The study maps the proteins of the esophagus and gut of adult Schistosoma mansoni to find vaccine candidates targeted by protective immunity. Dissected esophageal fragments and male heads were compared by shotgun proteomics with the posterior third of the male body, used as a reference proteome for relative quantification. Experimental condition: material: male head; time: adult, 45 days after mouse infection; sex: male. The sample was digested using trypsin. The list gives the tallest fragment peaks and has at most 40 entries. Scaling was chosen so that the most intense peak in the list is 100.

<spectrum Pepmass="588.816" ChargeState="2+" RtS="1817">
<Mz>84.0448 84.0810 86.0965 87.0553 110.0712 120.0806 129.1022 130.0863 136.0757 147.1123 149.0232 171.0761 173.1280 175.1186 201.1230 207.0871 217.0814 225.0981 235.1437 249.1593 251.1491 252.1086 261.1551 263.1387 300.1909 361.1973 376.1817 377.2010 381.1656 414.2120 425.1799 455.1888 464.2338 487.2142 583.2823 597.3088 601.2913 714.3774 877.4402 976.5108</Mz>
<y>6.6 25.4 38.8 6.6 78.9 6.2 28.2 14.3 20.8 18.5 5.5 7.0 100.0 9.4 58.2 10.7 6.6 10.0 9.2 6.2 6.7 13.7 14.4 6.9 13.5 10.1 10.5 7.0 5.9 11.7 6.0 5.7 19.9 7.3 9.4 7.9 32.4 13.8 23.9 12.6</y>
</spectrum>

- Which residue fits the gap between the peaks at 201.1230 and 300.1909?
  The observed gap, 99.0679, agrees with the residue mass of valine (V), 99.0684.

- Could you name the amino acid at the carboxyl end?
  Lysine [K].

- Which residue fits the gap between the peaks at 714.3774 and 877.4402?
  That is a gap of 163.0628, so it matches tyrosine (Y) (residue mass 163.0633).

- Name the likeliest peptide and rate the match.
  SLVYIHSTEK
Probability correct: 0.99
Could also be: none found

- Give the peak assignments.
  84.0448 Imm-E-H2O
84.0810 Imm-K-NH3
86.0965 Imm-L/I
110.0712 Imm-H
129.1022 y1-H2O
130.0863 y1-NH3
136.0757 Imm-Y
147.1123 y1
173.1280 a2
201.1230 b2
207.0871 int(HS-H2O)
225.0981 int(HS)
235.1437 int(VY-CO)
251.1491 int(IH)
263.1387 int(VY)
300.1909 b3
377.2010 y3
414.2120 int(YIH)
455.1888 int(HSTE)
464.2338 y4
583.2823 y5-H2O
601.2913 y5
714.3774 y6
877.4402 y7
976.5108 y8

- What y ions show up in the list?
  y1, y3, y4, y5, y6, y7 and y8.

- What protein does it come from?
  Family C2 unassigned peptidase (C02 family) (A0A3Q0KJ03), residues 235 to 244 (shared; other genes: 1).

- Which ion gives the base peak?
  m/z 173.1280 is labelled a2, which refers to the first 2 residues (SL), charge 1+, minus CO.